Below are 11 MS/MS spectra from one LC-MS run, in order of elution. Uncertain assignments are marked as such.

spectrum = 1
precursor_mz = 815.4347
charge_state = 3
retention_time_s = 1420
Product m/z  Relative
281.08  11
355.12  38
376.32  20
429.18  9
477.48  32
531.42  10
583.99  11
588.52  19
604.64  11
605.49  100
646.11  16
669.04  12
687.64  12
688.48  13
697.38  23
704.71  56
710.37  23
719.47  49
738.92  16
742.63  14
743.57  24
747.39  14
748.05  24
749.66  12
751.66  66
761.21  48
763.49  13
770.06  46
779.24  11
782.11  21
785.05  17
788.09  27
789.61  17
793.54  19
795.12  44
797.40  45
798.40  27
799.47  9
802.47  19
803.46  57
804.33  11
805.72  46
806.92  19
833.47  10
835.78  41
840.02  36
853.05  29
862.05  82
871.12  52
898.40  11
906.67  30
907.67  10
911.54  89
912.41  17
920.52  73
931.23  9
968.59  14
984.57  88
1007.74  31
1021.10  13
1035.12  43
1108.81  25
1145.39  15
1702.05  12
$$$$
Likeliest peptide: (+229.16)-RLEN(+0.98)GSSSSSTTTTTVQTK(+229.16), very likely
Fragment matches: 376.32: y1, 477.48: y2, 605.49: y3, 704.71: y4, 805.72: y5, 906.67: y6, 1007.74: y7, 1108.81: y8, 1702.05: y15, 743.57: b4, 531.42: b8^2, 669.04: b11^2, 719.47: b12^2, 770.06: b13^2, 871.12: b15^2, 920.52: b16^2, 984.57: b17^2, 1035.12: b18^2, 588.52: y3-17, 687.64: y4-17, 1021.10: y18-18^2, 761.21: b13-18^2, 862.05: b15-18^2, 911.54: b16-18^2, 907.67: y6 M+1

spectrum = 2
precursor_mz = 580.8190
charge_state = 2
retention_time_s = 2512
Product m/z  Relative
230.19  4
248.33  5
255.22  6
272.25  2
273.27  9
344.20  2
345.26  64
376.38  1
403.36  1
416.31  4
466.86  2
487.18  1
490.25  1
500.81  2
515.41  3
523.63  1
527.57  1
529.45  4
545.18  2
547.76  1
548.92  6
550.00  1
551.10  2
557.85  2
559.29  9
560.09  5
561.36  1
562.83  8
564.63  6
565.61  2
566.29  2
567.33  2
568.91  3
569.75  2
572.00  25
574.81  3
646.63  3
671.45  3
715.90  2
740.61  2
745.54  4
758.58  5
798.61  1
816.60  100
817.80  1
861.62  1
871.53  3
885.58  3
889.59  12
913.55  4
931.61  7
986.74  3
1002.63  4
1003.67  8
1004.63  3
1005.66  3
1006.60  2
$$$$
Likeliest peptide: (+229.16)-N(+0.98)AVGVSMPR, near certain
Fragment matches: 272.25: y2, 646.63: y6, 745.54: y7, 816.60: y8, 345.26: b1, 416.31: b2, 515.41: b3, 671.45: b5, 758.58: b6, 889.59: b7, 986.74: b8, 255.22: y2-17, 871.53: b7-18, 572.00: p-18^2

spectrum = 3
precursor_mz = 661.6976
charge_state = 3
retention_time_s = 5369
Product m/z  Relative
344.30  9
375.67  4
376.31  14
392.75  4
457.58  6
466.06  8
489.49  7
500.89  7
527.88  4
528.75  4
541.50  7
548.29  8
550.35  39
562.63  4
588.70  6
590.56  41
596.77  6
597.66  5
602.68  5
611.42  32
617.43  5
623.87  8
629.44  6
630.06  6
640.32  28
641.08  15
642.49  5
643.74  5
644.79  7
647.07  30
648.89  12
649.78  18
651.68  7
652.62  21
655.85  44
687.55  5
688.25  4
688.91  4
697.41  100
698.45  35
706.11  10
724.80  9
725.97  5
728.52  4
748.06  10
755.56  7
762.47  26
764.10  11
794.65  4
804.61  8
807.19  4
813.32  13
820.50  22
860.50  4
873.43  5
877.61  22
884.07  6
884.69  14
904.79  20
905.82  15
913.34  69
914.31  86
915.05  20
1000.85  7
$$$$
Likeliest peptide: (+229.16)-NLANLEVSEGDTIK(+229.16) + a sodium ion in place of a proton (+21.982 Da) (site open), very likely
Fragment matches: 376.31: y1, 489.49: y2, 590.56: y3, 762.47: y5, 913.34: y6, 500.89: y7^2, 550.35: y8^2, 728.52: y11^2, 764.10: y12^2, 820.50: y13^2, 344.30: b1, 642.49: b4, 755.56: b5, 884.69: b6, 611.42: b9^2, 640.32: b10^2, 697.41: b11^2, 748.06: b12^2, 687.55: y4-18, 655.85: p-18^3

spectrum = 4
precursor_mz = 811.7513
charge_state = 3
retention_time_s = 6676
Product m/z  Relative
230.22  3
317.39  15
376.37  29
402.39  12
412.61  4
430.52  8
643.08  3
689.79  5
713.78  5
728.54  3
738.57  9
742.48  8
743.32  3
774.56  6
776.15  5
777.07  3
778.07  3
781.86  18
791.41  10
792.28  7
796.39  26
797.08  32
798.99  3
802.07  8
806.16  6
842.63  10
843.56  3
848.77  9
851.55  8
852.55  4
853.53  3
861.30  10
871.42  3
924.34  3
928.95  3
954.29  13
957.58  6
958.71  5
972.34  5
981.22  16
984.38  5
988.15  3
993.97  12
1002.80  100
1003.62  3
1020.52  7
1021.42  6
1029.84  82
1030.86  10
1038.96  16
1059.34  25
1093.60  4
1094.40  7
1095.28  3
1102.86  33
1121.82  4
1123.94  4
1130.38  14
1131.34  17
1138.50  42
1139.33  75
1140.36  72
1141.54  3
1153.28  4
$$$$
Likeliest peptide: (+229.16)-SLPSVETLGC(+57.02)TSVIC(+57.02)SDK(+229.16) with a sodium ion in place of a proton (+21.982 Da) (unlocalised), very likely
Fragment matches: 376.37: y1, 796.39: y12^2, 861.30: y13^2, 954.29: y15^2, 1002.80: y16^2, 1059.34: y17^2, 317.39: b1, 430.52: b2, 842.63: b6, 1029.84: b17^2, 742.48: y4-18, 402.39: a2, 743.32: y4-18 M+1, 843.56: b6 M+1

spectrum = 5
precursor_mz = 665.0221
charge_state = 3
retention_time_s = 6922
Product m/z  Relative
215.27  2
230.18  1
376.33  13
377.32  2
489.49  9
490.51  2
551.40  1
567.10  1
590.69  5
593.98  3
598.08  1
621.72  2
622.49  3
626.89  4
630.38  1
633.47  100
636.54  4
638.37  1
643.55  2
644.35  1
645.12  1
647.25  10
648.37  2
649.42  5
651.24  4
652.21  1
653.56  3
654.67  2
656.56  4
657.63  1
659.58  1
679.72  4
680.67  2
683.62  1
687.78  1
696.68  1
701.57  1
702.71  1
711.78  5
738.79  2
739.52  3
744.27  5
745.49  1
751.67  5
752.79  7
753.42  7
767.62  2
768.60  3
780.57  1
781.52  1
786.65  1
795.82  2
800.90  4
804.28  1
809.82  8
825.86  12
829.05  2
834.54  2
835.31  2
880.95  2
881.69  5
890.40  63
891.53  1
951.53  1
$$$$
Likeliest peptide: TIEDLELHYQDFIK(+229.16), near certain
Fragment matches: 376.33: y1, 489.49: y2, 636.54: y3, 751.67: y4, 590.69: y7^2, 647.25: y8^2, 711.78: y9^2, 825.86: y11^2, 890.40: y12^2, 809.82: b13^2, 377.32: y1 M+1, 490.51: y2 M+1

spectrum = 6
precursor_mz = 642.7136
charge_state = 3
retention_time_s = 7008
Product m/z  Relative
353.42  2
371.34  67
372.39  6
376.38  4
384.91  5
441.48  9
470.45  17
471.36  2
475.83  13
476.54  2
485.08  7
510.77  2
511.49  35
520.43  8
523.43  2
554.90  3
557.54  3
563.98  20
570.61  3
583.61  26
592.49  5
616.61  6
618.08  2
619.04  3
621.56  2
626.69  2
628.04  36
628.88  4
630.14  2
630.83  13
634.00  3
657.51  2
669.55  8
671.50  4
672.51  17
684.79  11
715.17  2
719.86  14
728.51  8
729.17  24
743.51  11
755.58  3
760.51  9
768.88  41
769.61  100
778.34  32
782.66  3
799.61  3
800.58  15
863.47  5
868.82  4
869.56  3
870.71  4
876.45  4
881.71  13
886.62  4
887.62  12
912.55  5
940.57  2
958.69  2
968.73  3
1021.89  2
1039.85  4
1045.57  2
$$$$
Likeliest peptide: (+229.16)-IQVVVLSASGAN(+0.98)SVPVR, very likely
Fragment matches: 371.34: y3, 470.45: y4, 557.54: y5, 672.51: y6, 743.51: y7, 800.58: y8, 887.62: y9, 958.69: y10, 1045.57: y11, 523.43: y11^2, 728.51: y15^2, 570.61: b3, 669.55: b4, 881.71: b6, 441.48: b6^2, 968.73: b7, 1039.85: b8, 520.43: b8^2, 563.98: b9^2, 592.49: b10^2, 628.04: b11^2, 729.17: b13^2, 778.34: b14^2, 869.56: y9-18, 511.49: b8-18^2, 583.61: b10-18^2, 769.61: b14-18^2

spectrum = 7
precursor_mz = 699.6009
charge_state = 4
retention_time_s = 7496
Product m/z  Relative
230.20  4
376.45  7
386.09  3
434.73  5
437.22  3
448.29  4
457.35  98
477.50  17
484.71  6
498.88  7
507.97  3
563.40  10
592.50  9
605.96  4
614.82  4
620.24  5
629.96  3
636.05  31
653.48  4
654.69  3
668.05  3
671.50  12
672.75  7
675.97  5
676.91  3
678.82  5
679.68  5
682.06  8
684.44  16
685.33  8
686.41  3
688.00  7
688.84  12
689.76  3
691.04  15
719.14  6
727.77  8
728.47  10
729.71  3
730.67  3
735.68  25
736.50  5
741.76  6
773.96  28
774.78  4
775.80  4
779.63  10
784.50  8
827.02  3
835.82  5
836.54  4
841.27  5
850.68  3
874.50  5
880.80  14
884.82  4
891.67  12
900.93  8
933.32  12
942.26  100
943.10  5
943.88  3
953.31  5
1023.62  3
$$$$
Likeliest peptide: (+229.16)-RGYFNEELSEILSDPSDDTK(+229.16), carrying a sodium ion in place of a proton (+21.982 Da) at an undetermined site, very likely
Fragment matches: 477.50: y2, 457.35: y6^2, 671.50: y10^2, 735.68: y11^2, 779.63: y12^2, 563.40: b7^2, 727.77: b10^2, 784.50: b11^2, 942.26: b14^2, 891.67: y14-18^2, 933.32: b14-18^2 or b14-17^2

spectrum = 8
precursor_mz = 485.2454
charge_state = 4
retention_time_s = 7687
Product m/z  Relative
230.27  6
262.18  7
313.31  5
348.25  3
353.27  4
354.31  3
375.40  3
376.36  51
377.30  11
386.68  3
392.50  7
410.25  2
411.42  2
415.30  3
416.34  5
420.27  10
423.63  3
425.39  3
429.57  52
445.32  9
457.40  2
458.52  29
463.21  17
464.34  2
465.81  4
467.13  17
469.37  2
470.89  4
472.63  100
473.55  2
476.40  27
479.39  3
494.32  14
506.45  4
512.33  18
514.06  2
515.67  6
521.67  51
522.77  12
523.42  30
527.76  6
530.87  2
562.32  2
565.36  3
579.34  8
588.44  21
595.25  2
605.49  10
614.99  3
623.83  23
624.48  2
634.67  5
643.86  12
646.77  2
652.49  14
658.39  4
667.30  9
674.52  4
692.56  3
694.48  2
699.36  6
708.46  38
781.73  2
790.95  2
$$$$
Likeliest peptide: none found

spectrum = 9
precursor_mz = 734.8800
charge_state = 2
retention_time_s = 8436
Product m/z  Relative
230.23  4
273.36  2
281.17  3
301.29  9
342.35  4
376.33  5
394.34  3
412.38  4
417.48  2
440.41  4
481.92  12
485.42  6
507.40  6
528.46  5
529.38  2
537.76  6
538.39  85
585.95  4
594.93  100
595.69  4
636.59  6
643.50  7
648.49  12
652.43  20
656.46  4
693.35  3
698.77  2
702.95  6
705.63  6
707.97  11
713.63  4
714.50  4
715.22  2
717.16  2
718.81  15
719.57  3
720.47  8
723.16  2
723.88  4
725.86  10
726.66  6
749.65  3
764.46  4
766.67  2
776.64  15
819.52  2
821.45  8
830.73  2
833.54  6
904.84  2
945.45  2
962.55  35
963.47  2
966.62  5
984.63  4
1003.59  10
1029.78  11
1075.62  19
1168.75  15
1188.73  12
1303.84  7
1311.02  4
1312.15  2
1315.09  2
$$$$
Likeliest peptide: (+229.16)-APSYGAGELLDF, near certain
Fragment matches: 281.17: y2, 394.34: y3, 507.40: y4, 764.46: y7, 821.45: y8, 984.63: y9, 1168.75: y11, 301.29: b1, 485.42: b3, 648.49: b4, 705.63: b5, 776.64: b6, 833.54: b7, 962.55: b8, 1075.62: b9, 1188.73: b10, 1303.84: b11, 376.33: y3-18, 966.62: y9-18, 273.36: a1, 725.86: p-18^2, 963.47: b8 M+1

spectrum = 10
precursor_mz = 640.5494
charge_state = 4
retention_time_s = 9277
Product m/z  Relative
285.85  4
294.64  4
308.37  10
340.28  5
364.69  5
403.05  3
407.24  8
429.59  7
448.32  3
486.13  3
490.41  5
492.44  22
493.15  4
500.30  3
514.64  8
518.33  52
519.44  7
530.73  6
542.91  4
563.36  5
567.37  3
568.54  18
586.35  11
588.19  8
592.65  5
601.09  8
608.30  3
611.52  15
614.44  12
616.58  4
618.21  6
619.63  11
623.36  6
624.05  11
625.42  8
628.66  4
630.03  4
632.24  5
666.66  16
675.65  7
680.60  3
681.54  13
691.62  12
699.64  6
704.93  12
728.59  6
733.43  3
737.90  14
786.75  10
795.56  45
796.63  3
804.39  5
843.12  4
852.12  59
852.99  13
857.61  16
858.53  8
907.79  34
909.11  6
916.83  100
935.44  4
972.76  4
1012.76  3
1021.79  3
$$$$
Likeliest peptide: (+229.16)-C(+57.02)QPLELDGLGFEELQDLC(+57.02)R plus a calcium ion in place of two protons (+37.947 Da), site not determined, very likely
Fragment matches: 448.32: y3, 563.36: y4, 691.62: y5, 804.39: y6, 737.90: y12^2, 852.12: y14^2, 916.83: y15^2, 1021.79: y17^2, 518.33: b2, 308.37: b3^2, 728.59: b4, 857.61: b5, 907.79: y15-18^2, 619.63: b9-18^2, 490.41: a2, 519.44: b2 M+1, 858.53: b5 M+1

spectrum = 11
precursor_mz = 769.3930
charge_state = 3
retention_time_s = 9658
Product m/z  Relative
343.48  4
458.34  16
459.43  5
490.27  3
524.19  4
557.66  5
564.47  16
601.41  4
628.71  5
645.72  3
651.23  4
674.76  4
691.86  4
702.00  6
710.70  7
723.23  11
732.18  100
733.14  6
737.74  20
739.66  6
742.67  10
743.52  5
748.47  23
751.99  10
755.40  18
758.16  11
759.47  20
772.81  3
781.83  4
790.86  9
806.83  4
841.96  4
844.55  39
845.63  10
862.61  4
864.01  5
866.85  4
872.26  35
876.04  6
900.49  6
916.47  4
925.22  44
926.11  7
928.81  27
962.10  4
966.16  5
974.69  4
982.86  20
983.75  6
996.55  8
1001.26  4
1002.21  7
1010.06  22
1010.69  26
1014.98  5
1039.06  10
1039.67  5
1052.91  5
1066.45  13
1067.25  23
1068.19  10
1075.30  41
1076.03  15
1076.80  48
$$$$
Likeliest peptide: (+229.16)-LDVATDNFFQNPELYIR with a sodium ion in place of a proton (+21.982 Da); the site is not settled, very likely
Fragment matches: 564.47: y4, 601.41: y9^2, 732.18: y11^2, 925.22: y15^2, 982.86: y16^2, 343.48: b1, 458.34: b2, 844.55: b6, 872.26: b13^2, 928.81: b14^2, 1010.06: b15^2, 1066.45: b16^2, 459.43: b2 M+1, 845.63: b6 M+1

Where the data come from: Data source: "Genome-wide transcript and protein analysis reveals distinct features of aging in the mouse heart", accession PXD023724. Material from Mus musculus was analysed. Sample conditions: strain: Diversity Outbred; material: heart; mixed in run: 10 mice of ages 6, 12 and 18 months, both sexes. Enzyme used for proteolysis: trypsin. Instrument used: Orbitrap Fusion. Fragmentation used: CID. The fragment scans are low resolution (about ±0.5 m/z).